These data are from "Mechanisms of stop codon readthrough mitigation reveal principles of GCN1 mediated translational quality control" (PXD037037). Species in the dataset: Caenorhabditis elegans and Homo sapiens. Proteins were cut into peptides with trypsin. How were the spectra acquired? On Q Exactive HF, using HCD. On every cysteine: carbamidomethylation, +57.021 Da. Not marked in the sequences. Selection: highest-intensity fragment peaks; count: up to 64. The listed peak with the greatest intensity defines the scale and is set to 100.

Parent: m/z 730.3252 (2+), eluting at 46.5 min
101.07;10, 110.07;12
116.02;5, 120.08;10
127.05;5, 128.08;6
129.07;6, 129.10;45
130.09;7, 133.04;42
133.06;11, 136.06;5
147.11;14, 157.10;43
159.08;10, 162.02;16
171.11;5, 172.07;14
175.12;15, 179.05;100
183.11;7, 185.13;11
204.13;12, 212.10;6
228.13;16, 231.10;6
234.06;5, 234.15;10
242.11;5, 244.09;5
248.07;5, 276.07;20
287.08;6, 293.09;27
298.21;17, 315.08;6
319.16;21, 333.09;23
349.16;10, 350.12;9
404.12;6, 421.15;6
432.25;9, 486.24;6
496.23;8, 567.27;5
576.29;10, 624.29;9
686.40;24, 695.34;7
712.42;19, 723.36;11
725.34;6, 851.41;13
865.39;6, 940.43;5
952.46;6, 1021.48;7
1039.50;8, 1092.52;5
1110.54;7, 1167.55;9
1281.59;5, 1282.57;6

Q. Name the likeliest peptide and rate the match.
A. GVAPNHFQTSAGNC (99%)

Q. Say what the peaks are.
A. immonium Q 101.07, immonium H 110.07, immonium F 120.08, int AG 129.07, a2+ 129.10, immonium C(cam) 133.04, b2+ 157.10, int SA 159.08, int VA 171.11, int GN 172.07, y1+ 179.05, int PN 212.10, b3+ 228.13, y2-NH3+ 276.07, y2+ 293.09, y3-NH3+ 333.09, int PNH 349.16, y3+ 350.12, y4-NH3+ 404.12, y4+ 421.15, int PNHF 496.23, b6+ 576.29, int PNHFQ 624.29, b7+ 723.36, int PNHFQT 725.34, b8+ 851.41, b9+ 952.46, b10-H2O+ 1021.48, b10+ 1039.50, b11-H2O+ 1092.52, b11+ 1110.54, b12+ 1167.55, b13+ 1281.59

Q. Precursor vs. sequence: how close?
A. The calculated m/z equals 730.3228; accordingly, the error equals +3.3 ppm.

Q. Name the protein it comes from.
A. Small ribosomal subunit protein eS19 (rps-19, O18650, Caenorhabditis elegans), residues 86 to 99.